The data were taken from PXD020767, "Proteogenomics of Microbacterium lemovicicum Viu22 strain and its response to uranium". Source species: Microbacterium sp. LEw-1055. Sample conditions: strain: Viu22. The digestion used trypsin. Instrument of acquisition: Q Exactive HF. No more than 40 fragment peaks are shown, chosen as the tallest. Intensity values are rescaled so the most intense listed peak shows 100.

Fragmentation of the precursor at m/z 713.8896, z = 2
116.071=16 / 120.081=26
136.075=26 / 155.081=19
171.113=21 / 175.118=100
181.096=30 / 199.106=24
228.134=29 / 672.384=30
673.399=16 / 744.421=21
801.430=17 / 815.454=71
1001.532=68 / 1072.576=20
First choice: VGPTAWALVIEDR
ID confidence: 85%
Next best: none in contention
PTMs: none | Elemental formula: C65H103N17O19 | Calculated mass: 1425.7616 Da | Error: +2.1 ppm | Precursor neutral mass: 1425.765 Da | Order taken from the database: V1-T4, L8-D12
Assigned peaks: 155.08: int(GP); 171.11: int(PT-CO); 175.12: y1+; 181.10: int(PT-H2O); 199.11: int(PT); 744.42: y6+; 815.45: y7+; 1001.53: y8+; 1072.58: y9+